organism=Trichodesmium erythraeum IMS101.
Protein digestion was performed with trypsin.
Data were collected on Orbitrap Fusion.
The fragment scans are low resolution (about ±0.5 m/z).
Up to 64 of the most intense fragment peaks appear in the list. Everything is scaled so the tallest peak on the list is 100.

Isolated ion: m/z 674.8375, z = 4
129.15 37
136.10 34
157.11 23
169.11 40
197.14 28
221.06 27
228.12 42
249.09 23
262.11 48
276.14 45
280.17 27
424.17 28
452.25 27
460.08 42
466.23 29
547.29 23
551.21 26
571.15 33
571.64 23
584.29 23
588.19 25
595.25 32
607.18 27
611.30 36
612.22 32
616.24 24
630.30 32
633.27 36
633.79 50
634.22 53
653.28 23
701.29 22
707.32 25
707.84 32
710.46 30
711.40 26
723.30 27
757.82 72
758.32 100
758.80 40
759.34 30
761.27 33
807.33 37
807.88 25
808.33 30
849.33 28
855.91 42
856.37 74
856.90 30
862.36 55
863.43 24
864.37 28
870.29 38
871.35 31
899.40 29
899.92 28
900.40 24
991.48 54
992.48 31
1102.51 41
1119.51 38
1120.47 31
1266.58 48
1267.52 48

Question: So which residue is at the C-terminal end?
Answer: K (lysine).

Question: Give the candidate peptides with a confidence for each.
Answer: VQEDKEGLSPVTFFQETKEELDK
ID confidence: very high, 99%
Other contenders: none found

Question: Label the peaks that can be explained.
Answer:
y1-H2O	129.15
b2	228.12
y2	262.11
y14+++	571.15
y5-NH3	616.24
y5	633.27
a6	701.29
y11++	707.84
y12++	757.82
y6	761.27
y13++	807.33
y14++	856.37
y7	862.36
y7 13C	863.43
y15++	899.92
y8	991.48
y8 13C	992.48
y9	1119.51
y9 13C	1120.47
y10	1266.58
y10 13C	1267.52